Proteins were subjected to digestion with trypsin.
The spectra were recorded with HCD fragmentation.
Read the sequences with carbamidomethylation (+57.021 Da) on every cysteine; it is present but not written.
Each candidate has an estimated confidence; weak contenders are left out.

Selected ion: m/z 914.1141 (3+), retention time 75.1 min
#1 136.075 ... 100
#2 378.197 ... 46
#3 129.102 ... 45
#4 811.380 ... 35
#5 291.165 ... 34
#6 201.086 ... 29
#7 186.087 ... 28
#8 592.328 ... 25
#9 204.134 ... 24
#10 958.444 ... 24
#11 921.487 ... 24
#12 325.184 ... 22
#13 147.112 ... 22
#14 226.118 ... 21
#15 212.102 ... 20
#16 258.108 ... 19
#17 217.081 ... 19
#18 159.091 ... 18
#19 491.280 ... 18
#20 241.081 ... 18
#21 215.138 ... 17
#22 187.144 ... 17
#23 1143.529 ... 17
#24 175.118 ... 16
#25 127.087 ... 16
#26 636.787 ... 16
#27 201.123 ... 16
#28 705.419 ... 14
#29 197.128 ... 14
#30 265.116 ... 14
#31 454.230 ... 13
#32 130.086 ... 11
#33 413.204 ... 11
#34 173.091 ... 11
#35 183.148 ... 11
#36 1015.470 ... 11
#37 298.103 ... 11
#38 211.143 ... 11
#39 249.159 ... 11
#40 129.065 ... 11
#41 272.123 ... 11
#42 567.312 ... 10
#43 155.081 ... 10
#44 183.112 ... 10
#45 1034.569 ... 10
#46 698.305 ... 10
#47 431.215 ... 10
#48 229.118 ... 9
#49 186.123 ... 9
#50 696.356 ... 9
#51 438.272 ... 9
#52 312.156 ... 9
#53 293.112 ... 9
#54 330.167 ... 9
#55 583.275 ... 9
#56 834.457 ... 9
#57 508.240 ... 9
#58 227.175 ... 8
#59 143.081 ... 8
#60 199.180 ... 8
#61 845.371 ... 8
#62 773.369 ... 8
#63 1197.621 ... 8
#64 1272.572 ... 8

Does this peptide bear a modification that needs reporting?
The answer is no.

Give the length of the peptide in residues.
It contains 25 residues.

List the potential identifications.
IPNLEEDFGQEAAEYLSELTLSSGK, 98%

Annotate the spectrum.
136.075 [Y immonium], 378.197 [y4], 129.102 [y1-H2O], 811.380 [b7], 291.165 [y3], 201.086 [internal EA], 186.087 [internal GQ], 592.328 [y6], 204.134 [y2], 958.444 [b8], 921.487 [y9], 325.184 [b3], 147.112 [y1], 212.102 [internal PN], 258.108 [internal QE], 217.081 [internal SE], 491.280 [y5], 215.138 [internal LT], 187.144 [internal LT-CO], 1143.529 [b10], 201.123 [internal LS], 197.128 [internal LT-H2O], 265.116 [internal EY-CO], 454.230 [internal PNLE], 130.086 [y1-NH3], 173.091 [internal EA-CO], 183.148 [a2], 1015.470 [b9], 211.143 [b2], 272.123 [internal EAA], 567.312 [b5], 183.112 [internal LS-H2O], 1034.569 [y10], 431.215 [internal SELT], 186.123 [y2-H2O], 696.356 [b6], 438.272 [b4], 312.156 [internal LSE-H2O], 293.112 [internal EY], 330.167 [internal LSE], 834.457 [y8], 143.081 [internal AA], 1272.572 [b11]

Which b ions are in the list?
b2, b3, b4, b5, b6, b7, b8, b9, b10 and b11.